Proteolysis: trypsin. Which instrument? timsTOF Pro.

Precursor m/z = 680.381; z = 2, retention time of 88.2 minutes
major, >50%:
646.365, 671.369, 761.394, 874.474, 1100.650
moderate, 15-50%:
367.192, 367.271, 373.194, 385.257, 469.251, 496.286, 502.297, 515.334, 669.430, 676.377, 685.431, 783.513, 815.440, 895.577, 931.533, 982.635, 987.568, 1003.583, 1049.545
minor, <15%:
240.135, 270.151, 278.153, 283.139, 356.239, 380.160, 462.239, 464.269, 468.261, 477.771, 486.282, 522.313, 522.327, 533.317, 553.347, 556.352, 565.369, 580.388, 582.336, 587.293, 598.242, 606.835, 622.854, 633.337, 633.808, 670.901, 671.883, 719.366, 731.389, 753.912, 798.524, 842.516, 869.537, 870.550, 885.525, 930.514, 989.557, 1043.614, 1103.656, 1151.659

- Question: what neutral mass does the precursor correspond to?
  1358.747 Da, where the mass equals 2 times (m/z − 1.00728).

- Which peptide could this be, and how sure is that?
  QMLIIDNFIPR - 0.99

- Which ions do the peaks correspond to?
  385.257 -> y3, 646.365 -> y5, 761.394 -> y6, 874.474 -> y7, 987.568 -> y8, 1100.650 -> y9, 373.194 -> b3, 486.282 -> b4, 468.261 -> b4-H2O, 469.251 -> b4-NH3, 582.336 -> b5-NH3, 671.369 -> p-H2O(2+)

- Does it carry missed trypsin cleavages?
  Zero.

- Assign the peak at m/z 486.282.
  Peak m/z 486.282 -> b4: the first 4 residues (QMLI), charge 1+.

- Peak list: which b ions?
  b3 and b4.

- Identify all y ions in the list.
  y3, y5, y6, y7, y8 and y9.